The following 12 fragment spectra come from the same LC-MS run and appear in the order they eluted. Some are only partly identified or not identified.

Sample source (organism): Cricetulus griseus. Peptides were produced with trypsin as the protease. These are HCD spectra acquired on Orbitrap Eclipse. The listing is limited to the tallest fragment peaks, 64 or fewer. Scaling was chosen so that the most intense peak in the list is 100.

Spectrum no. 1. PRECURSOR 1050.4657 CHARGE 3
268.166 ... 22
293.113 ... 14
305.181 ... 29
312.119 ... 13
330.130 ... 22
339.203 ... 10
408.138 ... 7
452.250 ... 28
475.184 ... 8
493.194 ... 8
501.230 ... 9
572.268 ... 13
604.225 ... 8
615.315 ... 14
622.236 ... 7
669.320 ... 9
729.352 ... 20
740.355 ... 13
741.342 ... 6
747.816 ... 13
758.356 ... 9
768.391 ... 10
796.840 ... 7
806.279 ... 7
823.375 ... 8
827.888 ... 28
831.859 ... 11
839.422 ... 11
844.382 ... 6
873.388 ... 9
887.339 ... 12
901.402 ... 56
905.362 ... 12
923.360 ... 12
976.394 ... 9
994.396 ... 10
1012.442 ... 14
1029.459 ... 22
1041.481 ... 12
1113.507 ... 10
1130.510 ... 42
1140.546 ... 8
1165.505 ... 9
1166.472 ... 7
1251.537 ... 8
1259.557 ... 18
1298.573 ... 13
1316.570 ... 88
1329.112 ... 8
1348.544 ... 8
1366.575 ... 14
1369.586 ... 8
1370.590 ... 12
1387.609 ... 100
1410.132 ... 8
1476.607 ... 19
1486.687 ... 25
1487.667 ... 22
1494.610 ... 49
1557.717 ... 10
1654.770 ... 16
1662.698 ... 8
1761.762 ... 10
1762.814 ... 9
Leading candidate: EAEYEDSVAKEDQPAVAGETQGDNYFTGK picked at isotope +1 - 99%
Modifications: none; Share of listed intensity explained: 83%
Peaks accounted for: int. PAV at 268.166, int. EY at 293.113, y3+ at 305.181, b3-H2O+ at 312.119, b3+ at 330.130, int. PAVA at 339.203, int. YED at 408.138, y4+ at 452.250, b4-H2O+ at 475.184, b4+ at 493.194, int. KEDQ at 501.230, b5-H2O+ at 604.225, y5+ at 615.315, b5+ at 622.236, y6+ at 729.352, b13++ at 747.816, b7-H2O+ at 806.279, y16++ at 827.888, b15++ at 831.859, y7+ at 844.382, y8+ at 901.402, b8-H2O+ at 905.362, b8+ at 923.360, b9-H2O+ at 976.394, b9+ at 994.396, y9-NH3+ at 1012.442, y9+ at 1029.459, y21++ at 1113.507, y10+ at 1130.510, b11+ at 1251.537, y11+ at 1259.557, y12-H2O+ at 1298.573, y12+ at 1316.570, b12-H2O+ at 1348.544, b12+ at 1366.575, y13-H2O+ at 1369.586, y13-NH3+ at 1370.590, y13+ at 1387.609, y26++ at 1410.132, b13-H2O+ at 1476.607, y14+ at 1486.687, b13+ at 1494.610, y15+ at 1557.717, y16+ at 1654.770, b15+ at 1662.698, b16+ at 1761.762

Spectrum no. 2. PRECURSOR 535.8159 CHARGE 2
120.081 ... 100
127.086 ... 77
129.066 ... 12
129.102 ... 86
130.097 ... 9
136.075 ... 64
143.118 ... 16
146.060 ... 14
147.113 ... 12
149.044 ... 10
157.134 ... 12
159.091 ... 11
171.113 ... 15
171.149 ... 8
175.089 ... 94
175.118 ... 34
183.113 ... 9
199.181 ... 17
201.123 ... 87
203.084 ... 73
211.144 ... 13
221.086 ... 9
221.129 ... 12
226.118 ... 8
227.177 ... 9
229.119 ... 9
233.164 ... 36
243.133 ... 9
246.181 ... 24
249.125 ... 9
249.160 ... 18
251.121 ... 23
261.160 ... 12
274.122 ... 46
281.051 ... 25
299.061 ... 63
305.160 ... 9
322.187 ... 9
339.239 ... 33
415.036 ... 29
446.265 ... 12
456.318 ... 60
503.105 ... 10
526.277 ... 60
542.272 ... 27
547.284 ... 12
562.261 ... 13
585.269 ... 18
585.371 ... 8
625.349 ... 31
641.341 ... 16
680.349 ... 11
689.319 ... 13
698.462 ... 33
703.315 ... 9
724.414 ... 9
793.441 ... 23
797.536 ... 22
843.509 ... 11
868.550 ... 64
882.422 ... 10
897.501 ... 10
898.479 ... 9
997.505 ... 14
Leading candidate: AMAVLEPLKV - 98%
Modifications: none; Precursor mass error: -3.1 ppm; Share of listed intensity explained: 24%
Peaks accounted for: a2+ at 175.089, b2+ at 203.084, y2+ at 246.181, b3+ at 274.122, int. PLK at 339.239, y4+ at 456.318, y8+ at 868.550

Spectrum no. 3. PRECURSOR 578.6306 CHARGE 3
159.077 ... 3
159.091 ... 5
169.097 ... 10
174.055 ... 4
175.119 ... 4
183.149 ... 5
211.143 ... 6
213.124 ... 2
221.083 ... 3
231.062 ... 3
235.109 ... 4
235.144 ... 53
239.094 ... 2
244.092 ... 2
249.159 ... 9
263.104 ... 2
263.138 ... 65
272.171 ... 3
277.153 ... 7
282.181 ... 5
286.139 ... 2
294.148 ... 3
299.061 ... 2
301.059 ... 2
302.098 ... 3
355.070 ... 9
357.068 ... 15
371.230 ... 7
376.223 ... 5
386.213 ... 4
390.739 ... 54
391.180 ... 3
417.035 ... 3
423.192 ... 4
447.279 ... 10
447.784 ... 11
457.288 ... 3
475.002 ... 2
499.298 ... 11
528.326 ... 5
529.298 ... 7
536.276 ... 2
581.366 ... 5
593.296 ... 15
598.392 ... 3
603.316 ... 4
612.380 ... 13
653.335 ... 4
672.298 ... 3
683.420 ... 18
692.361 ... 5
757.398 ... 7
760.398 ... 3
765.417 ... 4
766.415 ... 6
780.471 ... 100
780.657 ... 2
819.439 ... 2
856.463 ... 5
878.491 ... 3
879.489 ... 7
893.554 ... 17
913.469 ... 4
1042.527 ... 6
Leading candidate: KLEPIW(diox)NEVGLEM(ox)K - 40%
Peaks accounted for: imm(W) at 159.091, b5-H2O++ at 282.181, y2+ at 294.148, b3+ at 371.230, y3+ at 423.192, y5-CH4SO+ at 529.298, y4+ at 536.276, b5+ at 581.366, y5+ at 593.296, y6+ at 692.361, b7+ at 913.469, b8+ at 1042.527

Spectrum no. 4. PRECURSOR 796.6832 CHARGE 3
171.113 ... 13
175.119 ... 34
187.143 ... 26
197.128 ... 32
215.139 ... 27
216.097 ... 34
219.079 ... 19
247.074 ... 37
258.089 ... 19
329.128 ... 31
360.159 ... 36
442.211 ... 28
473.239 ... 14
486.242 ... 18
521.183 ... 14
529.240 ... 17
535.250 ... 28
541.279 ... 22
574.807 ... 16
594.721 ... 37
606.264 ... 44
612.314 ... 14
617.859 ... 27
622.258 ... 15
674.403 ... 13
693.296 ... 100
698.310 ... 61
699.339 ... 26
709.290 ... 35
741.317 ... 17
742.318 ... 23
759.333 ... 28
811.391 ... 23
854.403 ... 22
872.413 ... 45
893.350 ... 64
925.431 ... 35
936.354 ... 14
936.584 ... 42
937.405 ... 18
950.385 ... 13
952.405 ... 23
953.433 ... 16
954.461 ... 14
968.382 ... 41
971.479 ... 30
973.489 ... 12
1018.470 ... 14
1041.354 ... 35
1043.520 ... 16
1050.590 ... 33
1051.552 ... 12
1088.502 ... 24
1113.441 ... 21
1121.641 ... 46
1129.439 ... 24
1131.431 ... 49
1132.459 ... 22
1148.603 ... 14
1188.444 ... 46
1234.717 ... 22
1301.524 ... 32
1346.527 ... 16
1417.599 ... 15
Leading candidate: LTESPC(cam)ALVASQYGW(ox)SGNM(ox)ER - 40%
Peaks accounted for: y1+ at 175.119, a2+ at 187.143, b2-H2O+ at 197.128, b2+ at 215.139, int. PC(cam)A at 329.128, int. PC(cam)AL at 442.211, int. PC(cam)ALV at 541.279, int. PC(cam)ALVA at 612.314, y5+ at 622.258, y6+ at 709.290, b7-H2O+ at 741.317, b7+ at 759.333, b8-H2O+ at 854.403, b8+ at 872.413, y7-H2O+ at 893.350, y8-H2O+ at 950.385, y8+ at 968.382, b9+ at 971.479, y9-H2O+ at 1113.441, y9+ at 1131.431, y11+ at 1346.527, y12+ at 1417.599

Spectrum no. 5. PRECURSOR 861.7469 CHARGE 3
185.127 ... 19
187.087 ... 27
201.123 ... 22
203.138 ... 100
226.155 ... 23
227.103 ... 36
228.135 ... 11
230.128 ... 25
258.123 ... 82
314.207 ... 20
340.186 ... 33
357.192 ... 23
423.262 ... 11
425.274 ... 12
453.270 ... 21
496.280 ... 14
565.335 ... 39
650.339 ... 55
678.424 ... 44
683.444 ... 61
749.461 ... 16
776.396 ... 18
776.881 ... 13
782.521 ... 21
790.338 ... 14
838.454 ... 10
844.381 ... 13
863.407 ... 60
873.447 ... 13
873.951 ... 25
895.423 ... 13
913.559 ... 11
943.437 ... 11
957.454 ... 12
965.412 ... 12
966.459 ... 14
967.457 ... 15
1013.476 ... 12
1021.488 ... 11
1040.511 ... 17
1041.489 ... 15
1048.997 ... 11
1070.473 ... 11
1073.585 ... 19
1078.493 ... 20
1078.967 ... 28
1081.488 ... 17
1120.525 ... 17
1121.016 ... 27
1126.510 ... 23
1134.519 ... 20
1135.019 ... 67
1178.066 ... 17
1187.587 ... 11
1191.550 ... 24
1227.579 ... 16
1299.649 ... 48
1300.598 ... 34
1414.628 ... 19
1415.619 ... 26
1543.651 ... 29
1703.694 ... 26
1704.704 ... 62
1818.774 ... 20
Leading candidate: AWVWNTHADFADEC(cam)PKPELLAI - 90%
Modifications: carbamidomethylation on C14; Precursor mass error: -2.9 ppm; Share of listed intensity explained: 33%
Peaks accounted for: y2-H2O+ at 185.127, y2+ at 203.138, a2+ at 230.128, b2+ at 258.123, int. PEL at 340.186, b3+ at 357.192, int. PELL at 453.270, int. PKPEL at 565.335, int. PKPELL at 678.424, b7+ at 895.423, b8+ at 966.459, b8+ 13C at 967.457, b9+ at 1081.488, b19++ at 1134.519, b12+ at 1414.628, b13+ at 1543.651, b14+ at 1703.694

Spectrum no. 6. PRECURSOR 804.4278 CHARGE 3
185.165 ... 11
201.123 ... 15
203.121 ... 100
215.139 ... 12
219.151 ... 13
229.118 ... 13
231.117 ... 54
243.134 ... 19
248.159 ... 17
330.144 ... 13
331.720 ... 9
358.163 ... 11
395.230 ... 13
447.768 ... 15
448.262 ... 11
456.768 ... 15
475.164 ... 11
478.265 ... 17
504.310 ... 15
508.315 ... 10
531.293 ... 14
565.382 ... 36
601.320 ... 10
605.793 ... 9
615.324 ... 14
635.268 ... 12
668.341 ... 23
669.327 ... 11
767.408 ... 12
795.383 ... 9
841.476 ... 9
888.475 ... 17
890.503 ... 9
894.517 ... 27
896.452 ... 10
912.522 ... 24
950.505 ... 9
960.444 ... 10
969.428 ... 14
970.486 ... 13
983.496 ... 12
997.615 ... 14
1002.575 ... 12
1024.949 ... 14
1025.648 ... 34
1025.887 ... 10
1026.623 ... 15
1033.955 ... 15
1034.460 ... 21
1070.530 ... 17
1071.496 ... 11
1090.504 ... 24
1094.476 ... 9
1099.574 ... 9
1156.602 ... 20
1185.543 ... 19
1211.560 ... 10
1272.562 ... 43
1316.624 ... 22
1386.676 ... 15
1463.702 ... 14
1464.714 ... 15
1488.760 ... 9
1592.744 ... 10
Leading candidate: VRVPLPYSILSDSSEVC(cam)LFTK picked at isotope +1 - 99%
Modifications: carbamidomethylation on C17; Share of listed intensity explained: 29%
Peaks accounted for: y2+ at 248.159, b6++ at 331.720, y3+ at 395.230, b8-H2O++ at 447.768, b8++ at 456.768, b9-H2O++ at 504.310, y4+ at 508.315, b5+ at 565.382, y5+ at 668.341, y6+ at 767.408, b8-H2O+ at 894.517, y7+ at 896.452, b8+ at 912.522, y8+ at 983.496, y9+ at 1070.530, y10+ at 1185.543, y11+ at 1272.562

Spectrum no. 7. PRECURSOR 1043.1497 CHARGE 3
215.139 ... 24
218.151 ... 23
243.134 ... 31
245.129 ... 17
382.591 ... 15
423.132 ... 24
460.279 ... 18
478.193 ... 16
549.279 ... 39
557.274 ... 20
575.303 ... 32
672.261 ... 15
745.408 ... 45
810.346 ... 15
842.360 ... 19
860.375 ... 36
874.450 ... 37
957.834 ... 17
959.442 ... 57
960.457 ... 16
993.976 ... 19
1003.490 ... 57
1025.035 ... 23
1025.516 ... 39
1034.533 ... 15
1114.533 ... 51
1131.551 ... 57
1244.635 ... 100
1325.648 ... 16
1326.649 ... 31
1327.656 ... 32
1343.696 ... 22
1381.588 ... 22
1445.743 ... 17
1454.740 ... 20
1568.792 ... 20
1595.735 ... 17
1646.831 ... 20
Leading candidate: ELLC(cam)SADAVC(cam)FDVDSTVIQEEGIDELAK picked at isotope +1 - 99%
Modifications: carbamidomethylation on C4 and carbamidomethylation on C10; Share of listed intensity explained: 64%
Peaks accounted for: a2+ at 215.139, y2+ at 218.151, b2+ at 243.134, int. C(cam)FD at 423.132, y4+ at 460.279, y10-H2O++ at 557.274, y5+ at 575.303, y7+ at 745.408, b8-H2O+ at 842.360, b8+ at 860.375, y8+ at 874.450, b9+ at 959.442, y9+ at 1003.490, y10-NH3+ at 1114.533, y10+ at 1131.551, y11+ at 1244.635, y12+ at 1343.696, b12+ at 1381.588, y15+ at 1646.831

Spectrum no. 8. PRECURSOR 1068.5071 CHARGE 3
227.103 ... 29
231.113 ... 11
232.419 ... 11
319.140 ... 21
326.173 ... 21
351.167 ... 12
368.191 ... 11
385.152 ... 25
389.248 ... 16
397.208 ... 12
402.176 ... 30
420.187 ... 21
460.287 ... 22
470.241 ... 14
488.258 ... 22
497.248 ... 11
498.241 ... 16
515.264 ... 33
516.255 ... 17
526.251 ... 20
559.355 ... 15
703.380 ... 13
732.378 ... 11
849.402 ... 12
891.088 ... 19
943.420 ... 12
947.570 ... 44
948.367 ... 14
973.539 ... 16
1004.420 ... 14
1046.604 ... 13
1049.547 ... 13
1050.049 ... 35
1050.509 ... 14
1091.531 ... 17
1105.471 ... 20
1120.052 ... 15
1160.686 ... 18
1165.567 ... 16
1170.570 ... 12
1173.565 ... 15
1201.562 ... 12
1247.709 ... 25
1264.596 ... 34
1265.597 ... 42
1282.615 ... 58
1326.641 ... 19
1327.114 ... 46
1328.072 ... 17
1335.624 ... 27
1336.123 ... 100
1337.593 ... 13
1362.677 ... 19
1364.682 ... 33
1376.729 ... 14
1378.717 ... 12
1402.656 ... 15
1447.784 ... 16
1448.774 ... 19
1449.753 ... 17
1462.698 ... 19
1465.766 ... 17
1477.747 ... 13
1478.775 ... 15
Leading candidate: SGEVESSAQETPQ(deam)GPEAAAESNVFQLVATLR - 55%; else SGEVESSAQETPQGPEAAAESNVFQLVATLR picked at isotope +1 - 30%
The 1 Da shift has two readings: isotope or deamidation.
Peaks accounted for, taking the likeliest candidate: y3+ at 389.248, y4+ at 460.287, y5+ at 559.355, y8+ at 947.570, b10+ at 1004.420, y20++ at 1050.049, b11+ at 1105.471, y10+ at 1160.686, y11+ at 1247.709, y12+ at 1376.729, y13+ at 1447.784

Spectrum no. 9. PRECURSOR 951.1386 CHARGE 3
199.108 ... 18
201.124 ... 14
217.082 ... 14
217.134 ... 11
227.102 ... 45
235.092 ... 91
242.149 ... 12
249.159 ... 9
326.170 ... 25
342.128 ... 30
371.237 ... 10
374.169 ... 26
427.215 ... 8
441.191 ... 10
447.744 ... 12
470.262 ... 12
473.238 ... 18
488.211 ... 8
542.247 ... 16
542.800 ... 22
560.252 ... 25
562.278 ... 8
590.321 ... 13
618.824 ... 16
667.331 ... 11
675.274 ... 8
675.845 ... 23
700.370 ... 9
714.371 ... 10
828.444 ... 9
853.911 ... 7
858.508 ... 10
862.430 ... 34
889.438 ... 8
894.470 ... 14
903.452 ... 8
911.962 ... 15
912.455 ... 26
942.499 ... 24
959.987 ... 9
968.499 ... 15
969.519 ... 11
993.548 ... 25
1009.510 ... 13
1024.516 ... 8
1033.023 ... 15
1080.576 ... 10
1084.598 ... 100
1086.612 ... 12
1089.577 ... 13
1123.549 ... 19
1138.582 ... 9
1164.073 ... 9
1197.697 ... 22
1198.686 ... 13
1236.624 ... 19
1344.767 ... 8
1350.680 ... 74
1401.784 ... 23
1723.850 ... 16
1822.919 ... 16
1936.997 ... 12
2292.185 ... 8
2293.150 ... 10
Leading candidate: LTRPGSSYFNLNPFEVLQIDPEVTD - 99%
Modifications: none; Precursor mass error: -4.8 ppm; Share of listed intensity explained: 60%
Peaks accounted for: int. PE-CO at 199.108, int. VT at 201.124, y2-H2O+ at 217.082, int. PE at 227.102, y2+ at 235.092, int. LQ at 242.149, int. IDP at 326.170, int. DPE at 342.128, b3+ at 371.237, int. PFE at 374.169, int. PEVT at 427.215, int. EVLQ at 470.262, int. PFEV at 473.238, int. NPFE at 488.211, y5-H2O+ at 542.247, y5+ at 560.252, b10++ at 562.278, b11++ at 618.824, b12-NH3++ at 667.331, y6+ at 675.274, b12++ at 675.845, b15-NH3++ at 853.911, b8+ at 862.430, b16-NH3++ at 903.452, b16++ at 911.962, b17-NH3++ at 959.987, b17++ at 968.499, b9+ at 1009.510, b19-NH3++ at 1080.576, b10+ at 1123.549, b11+ at 1236.624, b12+ at 1350.680, b15+ at 1723.850, b16+ at 1822.919, b20+ at 2292.185

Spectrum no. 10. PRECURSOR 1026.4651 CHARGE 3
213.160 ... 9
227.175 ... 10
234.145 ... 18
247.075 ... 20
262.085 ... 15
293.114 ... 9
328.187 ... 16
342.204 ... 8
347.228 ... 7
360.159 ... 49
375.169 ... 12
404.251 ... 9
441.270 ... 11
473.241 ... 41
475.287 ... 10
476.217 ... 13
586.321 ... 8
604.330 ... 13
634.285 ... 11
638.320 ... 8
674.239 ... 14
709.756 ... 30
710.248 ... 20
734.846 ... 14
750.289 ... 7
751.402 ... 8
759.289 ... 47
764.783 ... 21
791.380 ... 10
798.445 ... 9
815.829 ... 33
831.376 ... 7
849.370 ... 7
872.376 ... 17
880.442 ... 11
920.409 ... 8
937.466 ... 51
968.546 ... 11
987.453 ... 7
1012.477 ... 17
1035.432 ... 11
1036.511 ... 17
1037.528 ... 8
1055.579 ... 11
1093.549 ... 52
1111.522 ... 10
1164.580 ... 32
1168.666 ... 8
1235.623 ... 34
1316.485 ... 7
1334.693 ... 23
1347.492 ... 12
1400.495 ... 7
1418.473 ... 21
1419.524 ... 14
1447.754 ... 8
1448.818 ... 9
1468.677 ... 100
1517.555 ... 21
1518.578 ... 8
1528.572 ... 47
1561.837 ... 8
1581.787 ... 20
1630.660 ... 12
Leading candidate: IVDILYATDEGFVIPDEGGPQEEQEEY with a sodium ion in place of a proton (+21.982 Da) (unlocalised) - 40%
Peaks accounted for: b2+ at 213.160, y2-H2O+ at 293.114, b3+ at 328.187, b4+ at 441.270, y11+ at 1316.485, y13+ at 1528.572

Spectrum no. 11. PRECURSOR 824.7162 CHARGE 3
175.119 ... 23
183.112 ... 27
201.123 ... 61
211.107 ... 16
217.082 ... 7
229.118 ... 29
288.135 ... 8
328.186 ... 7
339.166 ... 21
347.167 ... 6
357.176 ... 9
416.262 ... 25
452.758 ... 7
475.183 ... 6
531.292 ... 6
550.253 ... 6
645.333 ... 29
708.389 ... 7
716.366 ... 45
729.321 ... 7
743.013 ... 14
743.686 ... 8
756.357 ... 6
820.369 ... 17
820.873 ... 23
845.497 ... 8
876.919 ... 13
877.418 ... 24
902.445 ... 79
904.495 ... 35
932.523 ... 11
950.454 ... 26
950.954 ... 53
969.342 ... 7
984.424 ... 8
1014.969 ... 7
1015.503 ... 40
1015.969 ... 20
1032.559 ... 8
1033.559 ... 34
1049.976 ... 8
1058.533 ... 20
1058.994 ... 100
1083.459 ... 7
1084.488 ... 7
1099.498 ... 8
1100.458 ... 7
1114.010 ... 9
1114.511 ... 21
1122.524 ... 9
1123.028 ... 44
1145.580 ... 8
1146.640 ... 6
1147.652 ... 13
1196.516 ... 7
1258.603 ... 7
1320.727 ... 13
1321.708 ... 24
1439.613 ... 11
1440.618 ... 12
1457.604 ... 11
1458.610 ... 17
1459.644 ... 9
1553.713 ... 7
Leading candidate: EVQSEFIEVMNEIWANDQIR with a sodium ion in place of a proton (+21.982 Da) (unlocalised) - 90%
Peaks accounted for: y1+ at 175.119, a2+ at 201.123, b2-H2O+ at 211.107, int. SE at 217.082, b2+ at 229.118, b3-H2O+ at 339.166, b3+ at 357.176, y3+ at 416.262, y4+ at 531.292, y5+ at 645.333, y6+ at 716.366, y13++ at 820.369, y13++ 13C at 820.873, y14++ at 876.919, y14++ 13C at 877.418, y7+ at 902.445, y15++ at 950.454, y15++ 13C at 950.954, b8+ at 984.424, y16++ at 1014.969, y17-NH3++ at 1049.976, y18-NH3++ at 1114.010, y18-NH3++ 13C at 1114.511, y18++ at 1122.524, b10-H2O+ at 1196.516, y10+ at 1258.603, b12-H2O+ at 1439.613, b12-NH3+ at 1440.618, b12+ at 1457.604, b12+ 13C at 1458.610

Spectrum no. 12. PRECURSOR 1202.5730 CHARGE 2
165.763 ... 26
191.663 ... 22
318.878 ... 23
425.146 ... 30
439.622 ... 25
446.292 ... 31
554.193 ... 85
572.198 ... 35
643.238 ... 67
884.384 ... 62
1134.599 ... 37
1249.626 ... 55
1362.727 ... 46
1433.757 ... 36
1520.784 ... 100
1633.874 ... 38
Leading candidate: C(pyrocam)TPTEAQLSAIDDLIESMSLVK - 35%
Peaks accounted for: b4-H2O+ at 425.146, y4+ at 446.292, b5-H2O+ at 554.193, b5+ at 572.198, b6+ at 643.238, b8+ at 884.384, y10+ at 1134.599, y11+ at 1249.626, y12+ at 1362.727, y13+ at 1433.757, y14+ at 1520.784, y15+ at 1633.874